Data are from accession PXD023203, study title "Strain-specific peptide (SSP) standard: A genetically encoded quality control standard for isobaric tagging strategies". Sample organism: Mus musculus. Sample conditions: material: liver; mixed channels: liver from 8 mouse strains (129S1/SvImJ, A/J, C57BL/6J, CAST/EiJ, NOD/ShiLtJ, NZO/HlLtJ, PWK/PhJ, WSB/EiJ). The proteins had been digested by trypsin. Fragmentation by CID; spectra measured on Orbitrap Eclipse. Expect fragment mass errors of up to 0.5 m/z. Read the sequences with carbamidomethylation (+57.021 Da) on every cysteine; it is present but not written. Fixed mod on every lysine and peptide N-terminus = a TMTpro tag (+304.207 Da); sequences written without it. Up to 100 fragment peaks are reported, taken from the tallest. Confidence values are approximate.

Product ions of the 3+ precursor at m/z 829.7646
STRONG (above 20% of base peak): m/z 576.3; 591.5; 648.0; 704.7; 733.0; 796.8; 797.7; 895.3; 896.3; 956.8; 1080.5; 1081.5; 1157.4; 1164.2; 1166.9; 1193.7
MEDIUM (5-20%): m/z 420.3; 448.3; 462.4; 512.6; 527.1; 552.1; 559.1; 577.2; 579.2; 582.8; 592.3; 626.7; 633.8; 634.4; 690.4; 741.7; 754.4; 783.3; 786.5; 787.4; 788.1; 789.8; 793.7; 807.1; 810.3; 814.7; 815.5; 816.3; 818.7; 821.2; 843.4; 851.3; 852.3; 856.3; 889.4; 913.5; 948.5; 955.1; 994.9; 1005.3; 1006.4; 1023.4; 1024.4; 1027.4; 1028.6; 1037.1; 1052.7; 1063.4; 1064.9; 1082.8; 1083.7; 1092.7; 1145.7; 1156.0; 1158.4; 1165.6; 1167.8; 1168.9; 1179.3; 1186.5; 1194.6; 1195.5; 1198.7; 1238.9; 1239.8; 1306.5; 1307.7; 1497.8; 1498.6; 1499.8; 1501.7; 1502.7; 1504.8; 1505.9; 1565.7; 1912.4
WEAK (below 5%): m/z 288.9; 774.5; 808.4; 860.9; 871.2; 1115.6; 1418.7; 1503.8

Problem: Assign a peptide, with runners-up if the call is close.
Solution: RDPLHEELLGQGCVFQER, 99%

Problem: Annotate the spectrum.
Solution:
b(2) 2+	288.9
y(7) 2+	448.3
b(5) 2+	462.4
b(6) 2+	527.1
b(2)	576.3
y(4)	579.2
b(7) 2+	591.5
b(8) 2+	648.0
b(9) 2+	704.7
b(10) 2+	733.0
y(13) 2+	783.3
b(4)	786.5
b(11)-H2O 2+	788.1
b(11) 2+	796.8
y(14) 2+	851.3
y(7)	895.3
b(14) 2+	955.1
y(16) 2+	956.8
y(8)	1023.4
y(8) M+1	1024.4
b(15) 2+	1028.6
b(6)	1052.7
y(9)-NH3	1063.4
y(9)	1080.5
y(9) M+1	1081.5
b(16)-H2O 2+	1083.7
b(16) 2+	1092.7
b(17) 2+	1157.4
y(10)	1193.7
y(10) M+1	1194.6
y(11)	1306.5
y(12)-NH3	1418.7

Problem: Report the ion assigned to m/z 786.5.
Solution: The peak at m/z 786.5 belongs to b(4), i.e. the first 4 residues (RDPL), charge 1+.